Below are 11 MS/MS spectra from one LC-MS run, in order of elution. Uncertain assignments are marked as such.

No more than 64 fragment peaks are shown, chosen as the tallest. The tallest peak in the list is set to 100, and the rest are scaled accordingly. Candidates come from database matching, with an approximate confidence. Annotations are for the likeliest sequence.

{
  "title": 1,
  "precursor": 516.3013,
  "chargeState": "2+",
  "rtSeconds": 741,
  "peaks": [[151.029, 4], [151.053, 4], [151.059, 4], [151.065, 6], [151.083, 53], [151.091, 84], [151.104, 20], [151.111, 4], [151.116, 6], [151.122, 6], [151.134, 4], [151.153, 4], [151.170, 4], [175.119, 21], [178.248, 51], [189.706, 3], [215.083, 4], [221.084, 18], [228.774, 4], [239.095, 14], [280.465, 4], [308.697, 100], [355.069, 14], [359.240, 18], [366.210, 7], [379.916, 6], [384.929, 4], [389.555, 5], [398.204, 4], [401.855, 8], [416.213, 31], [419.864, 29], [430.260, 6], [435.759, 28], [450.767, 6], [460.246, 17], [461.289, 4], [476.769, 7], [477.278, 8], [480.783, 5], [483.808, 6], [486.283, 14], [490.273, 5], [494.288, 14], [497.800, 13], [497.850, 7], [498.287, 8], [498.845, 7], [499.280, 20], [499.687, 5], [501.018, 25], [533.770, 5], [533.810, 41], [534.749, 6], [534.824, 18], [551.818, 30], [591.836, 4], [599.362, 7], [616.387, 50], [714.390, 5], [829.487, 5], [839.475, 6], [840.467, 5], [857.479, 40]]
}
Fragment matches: y_1 = 175.119 | y_5^2 = 308.697 | y_3 = 359.240 | y_6^2 = 366.210 | b_4-H2O = 398.204 | b_4 = 416.213 | y_7^2 = 430.260 | y_8^2 = 480.783 | y_5-NH3 = 599.362 | y_5 = 616.387 | y_6-NH3 = 714.390 | a_8 = 829.487 | b_8-H2O = 839.475 | b_8 = 857.479
Top hit: ATKDTRALR 0.98
Chemical formula: C42H78N16O14; Theoretical neutral mass: 1030.5883 Da; Cleavages seen: 6 of 8; Organism: Homo sapiens; Measured neutral mass: 1030.588 Da

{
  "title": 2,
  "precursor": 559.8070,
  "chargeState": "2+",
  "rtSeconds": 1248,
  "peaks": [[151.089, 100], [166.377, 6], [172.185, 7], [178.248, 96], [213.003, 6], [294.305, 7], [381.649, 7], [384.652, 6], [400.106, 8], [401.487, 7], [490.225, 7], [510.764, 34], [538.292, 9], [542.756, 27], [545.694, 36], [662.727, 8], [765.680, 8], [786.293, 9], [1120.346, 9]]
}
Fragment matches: -
Top hit: no reliable match
Measured neutral mass: 1117.599 Da

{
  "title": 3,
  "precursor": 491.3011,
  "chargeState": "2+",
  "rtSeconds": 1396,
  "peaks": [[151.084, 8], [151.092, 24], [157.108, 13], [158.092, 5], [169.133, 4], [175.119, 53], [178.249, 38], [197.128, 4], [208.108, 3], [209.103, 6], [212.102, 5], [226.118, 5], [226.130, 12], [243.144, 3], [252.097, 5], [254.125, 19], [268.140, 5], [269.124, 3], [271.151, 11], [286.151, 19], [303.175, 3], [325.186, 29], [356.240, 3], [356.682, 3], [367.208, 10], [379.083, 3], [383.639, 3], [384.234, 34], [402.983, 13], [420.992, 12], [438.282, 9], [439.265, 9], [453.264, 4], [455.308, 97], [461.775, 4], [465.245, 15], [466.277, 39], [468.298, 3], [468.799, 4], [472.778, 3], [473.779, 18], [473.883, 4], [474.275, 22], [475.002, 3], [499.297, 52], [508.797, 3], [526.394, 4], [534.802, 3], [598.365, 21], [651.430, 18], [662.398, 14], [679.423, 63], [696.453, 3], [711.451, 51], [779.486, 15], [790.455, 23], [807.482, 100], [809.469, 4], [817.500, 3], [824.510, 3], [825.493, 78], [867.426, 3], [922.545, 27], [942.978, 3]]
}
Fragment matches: y_1-H2O = 157.108 | y_1-NH3 = 158.092 | internal VP-CO = 169.133 | y_1 = 175.119 | internal VP = 197.128 | b_2-NH3 = 254.125 | b_2 = 271.151 | y_2-NH3 = 286.151 | y_2 = 303.175 | internal PVQ = 325.186 | a_3 = 356.240 | b_3-NH3 = 367.208 | b_3 = 384.234 | b_4-NH3 = 466.277 | y_4 = 499.297 | y_5 = 598.365 | a_6 = 651.430 | b_6-NH3 = 662.398 | b_6 = 679.423 | y_6 = 711.451 | a_7 = 779.486 | b_7-NH3 = 790.455 | b_7 = 807.482 | y_7 = 825.493
Top hit: RNLVPVQR 0.95
Chemical formula: C42H76N16O11; Theoretical neutral mass: 980.5879 Da; Cleavages seen: 6 of 7; Measured neutral mass: 980.588 Da

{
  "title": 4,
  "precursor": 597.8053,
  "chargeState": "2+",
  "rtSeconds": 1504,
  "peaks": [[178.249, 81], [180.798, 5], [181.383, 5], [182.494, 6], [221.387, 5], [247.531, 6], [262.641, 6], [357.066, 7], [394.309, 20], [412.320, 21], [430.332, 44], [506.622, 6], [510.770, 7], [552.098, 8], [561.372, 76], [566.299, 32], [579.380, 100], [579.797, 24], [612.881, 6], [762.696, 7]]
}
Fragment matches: -
Top hit: no reliable match
Measured neutral mass: 1193.596 Da

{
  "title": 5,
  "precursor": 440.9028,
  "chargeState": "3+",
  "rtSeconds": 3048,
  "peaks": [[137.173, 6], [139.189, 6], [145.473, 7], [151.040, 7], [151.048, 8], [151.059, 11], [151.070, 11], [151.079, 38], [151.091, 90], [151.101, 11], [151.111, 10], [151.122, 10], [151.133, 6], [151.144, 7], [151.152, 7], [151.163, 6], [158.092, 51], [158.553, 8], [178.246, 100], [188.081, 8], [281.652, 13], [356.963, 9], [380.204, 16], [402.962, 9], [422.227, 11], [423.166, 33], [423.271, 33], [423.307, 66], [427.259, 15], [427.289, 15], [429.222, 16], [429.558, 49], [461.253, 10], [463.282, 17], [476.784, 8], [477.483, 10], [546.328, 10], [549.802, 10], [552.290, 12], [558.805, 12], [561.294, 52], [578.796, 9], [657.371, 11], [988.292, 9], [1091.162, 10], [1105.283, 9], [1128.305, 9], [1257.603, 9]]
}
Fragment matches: -
Top hit: no confident match
Measured neutral mass: 1319.687 Da

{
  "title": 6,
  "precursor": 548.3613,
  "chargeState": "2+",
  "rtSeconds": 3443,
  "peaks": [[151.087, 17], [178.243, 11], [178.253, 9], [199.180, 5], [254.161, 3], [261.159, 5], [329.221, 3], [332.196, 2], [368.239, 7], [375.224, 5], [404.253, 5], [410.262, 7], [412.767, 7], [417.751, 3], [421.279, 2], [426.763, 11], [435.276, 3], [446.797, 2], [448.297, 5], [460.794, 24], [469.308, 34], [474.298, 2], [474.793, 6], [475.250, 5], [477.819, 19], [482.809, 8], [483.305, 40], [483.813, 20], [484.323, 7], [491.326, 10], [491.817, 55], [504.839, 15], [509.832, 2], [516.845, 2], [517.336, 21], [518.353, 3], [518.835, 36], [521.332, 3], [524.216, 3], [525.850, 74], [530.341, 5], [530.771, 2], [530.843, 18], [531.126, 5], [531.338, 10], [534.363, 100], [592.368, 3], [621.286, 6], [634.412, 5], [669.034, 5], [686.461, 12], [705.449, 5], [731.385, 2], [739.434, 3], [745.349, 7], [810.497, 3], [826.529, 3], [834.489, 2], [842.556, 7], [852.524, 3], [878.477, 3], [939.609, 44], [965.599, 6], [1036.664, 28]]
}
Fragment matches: b_2 = 254.161 | b_3 = 410.262 | b_8-H2O^2 = 474.298 | b_8-NH3^2 = 474.793 | b_8^2 = 483.305 | y_6 = 686.461 | y_7 = 842.556 | y_8 = 939.609 | b_8 = 965.599
Top hit: RPREKKLGL-[Amidated] 0.30
Measured neutral mass: 1094.708 Da

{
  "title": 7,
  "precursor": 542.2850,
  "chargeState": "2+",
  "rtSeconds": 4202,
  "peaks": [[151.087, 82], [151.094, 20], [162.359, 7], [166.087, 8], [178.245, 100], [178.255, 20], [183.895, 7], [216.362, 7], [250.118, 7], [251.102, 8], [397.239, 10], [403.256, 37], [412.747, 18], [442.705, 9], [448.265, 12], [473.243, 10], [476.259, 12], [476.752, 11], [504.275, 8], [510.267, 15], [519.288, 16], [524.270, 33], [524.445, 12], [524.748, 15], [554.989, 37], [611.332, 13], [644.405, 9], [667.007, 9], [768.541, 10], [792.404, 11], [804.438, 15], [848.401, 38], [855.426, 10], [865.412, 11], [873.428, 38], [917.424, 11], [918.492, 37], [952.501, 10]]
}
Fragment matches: -
Top hit: no peptide assigned
Measured neutral mass: 1082.555 Da

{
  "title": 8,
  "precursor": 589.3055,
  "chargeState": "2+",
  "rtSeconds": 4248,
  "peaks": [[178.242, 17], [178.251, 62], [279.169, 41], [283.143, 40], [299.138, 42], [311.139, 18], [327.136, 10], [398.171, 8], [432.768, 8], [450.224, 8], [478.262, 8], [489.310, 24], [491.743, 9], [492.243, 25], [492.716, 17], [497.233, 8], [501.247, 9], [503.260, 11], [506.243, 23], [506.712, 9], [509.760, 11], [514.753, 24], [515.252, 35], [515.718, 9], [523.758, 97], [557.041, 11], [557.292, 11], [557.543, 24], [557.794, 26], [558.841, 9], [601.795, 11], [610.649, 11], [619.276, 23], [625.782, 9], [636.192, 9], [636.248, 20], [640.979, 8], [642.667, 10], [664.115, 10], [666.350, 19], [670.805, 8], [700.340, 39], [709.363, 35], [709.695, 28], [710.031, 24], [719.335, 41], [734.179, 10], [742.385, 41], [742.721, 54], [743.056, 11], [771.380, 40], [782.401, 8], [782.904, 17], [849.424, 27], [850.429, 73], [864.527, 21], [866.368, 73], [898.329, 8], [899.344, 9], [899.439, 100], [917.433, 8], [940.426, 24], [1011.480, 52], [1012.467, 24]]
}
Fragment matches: y_2 = 279.169 | b_8^2 = 450.224 | y_4 = 478.262 | b_9-H2O^2 = 514.753 | b_9-NH3^2 = 515.252 | b_9^2 = 523.758 | b_6 = 700.340 | b_7 = 771.380 | b_8 = 899.439
Top hit: SPREMVAQFL 0.90
Chemical formula: C52H84N14O15S; Theoretical neutral mass: 1176.5961 Da; Cleavages seen: 4 of 9; Organism: Homo sapiens; Measured neutral mass: 1176.596 Da

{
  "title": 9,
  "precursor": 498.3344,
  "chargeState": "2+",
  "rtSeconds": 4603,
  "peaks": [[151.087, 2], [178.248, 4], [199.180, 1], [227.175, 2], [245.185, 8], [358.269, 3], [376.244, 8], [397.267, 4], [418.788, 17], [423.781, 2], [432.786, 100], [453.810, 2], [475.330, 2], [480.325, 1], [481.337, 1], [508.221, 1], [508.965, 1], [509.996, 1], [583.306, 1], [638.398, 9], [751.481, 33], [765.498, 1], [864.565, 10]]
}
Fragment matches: a_2 = 199.180 | b_2 = 227.175 | y_2 = 245.185 | y_3 = 358.269 | b_7^2 = 376.244 | b_8-H2O^2 = 423.781 | b_8^2 = 432.786 | b_4 = 480.325 | b_6 = 638.398 | b_7 = 751.481 | b_8 = 864.565
Top hit: LIPRASLLL 0.70; else LLARPSLLL 0.15
The fragments do not clearly separate these candidates.
Measured neutral mass: 994.654 Da

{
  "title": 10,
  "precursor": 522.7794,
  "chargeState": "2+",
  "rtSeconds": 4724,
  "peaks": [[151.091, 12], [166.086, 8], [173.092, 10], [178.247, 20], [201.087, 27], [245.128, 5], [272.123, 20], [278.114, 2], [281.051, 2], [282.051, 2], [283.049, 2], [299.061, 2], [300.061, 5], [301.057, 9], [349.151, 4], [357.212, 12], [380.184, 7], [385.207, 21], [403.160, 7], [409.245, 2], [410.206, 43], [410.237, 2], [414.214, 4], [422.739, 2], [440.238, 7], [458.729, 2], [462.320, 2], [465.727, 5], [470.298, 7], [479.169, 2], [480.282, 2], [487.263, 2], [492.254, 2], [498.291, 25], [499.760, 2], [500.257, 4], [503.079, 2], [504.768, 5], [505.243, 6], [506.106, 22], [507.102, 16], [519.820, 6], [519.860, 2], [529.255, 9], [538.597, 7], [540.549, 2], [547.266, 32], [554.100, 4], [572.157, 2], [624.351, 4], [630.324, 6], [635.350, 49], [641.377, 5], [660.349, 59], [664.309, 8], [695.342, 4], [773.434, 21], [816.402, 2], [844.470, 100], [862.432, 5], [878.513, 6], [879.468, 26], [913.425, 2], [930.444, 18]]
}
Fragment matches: y_1 = 166.086 | a_2 = 173.092 | b_2 = 201.087 | internal PF = 245.128 | b_3 = 272.123 | a_4 = 357.212 | b_4 = 385.207 | y_3 = 410.206 | y_7^2 = 422.739 | b_8^2 = 440.238 | a_5 = 470.298 | b_5-H2O = 480.282 | y_8^2 = 487.263 | b_5 = 498.291 | y_4-H2O = 529.255 | y_4 = 547.266 | b_6 = 635.350 | y_5 = 660.349 | y_6 = 773.434 | y_7 = 844.470 | b_8 = 879.468
Top hit: AEALLHPFF 0.99
Chemical formula: C52H73N11O12; Theoretical neutral mass: 1043.5440 Da; Cleavages seen: 7 of 8; Organism: Homo sapiens; Measured neutral mass: 1043.544 Da

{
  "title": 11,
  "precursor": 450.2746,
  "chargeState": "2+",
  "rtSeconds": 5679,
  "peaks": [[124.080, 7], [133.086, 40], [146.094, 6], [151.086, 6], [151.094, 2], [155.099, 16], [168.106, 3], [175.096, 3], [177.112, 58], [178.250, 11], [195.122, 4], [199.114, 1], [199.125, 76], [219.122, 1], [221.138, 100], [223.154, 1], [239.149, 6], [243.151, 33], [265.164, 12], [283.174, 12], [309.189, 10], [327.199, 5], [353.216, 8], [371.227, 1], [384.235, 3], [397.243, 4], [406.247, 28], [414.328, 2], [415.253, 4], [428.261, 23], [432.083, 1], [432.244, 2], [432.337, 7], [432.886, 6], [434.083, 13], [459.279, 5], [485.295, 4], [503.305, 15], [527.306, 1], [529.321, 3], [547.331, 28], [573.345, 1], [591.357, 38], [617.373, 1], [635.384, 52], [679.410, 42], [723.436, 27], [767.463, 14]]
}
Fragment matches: -
Top hit: unassigned
Measured neutral mass: 898.535 Da

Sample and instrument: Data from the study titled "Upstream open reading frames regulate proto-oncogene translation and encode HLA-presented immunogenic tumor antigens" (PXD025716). Taxonomy: Homo sapiens. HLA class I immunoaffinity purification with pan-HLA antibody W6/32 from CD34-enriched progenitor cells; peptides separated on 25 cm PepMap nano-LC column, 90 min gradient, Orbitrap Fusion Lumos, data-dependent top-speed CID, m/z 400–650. The sample: material: CD34-enriched hematopoietic progenitor cells from mobilized blood; clinical group: benign (no hematological malignancy); extract: HLA class I peptides (W6/32 immunoaffinity); method: nano-LC-MS/MS, Orbitrap Fusion Lumos, CID, positive. Digestion enzyme: none used. Dissociation method: CID.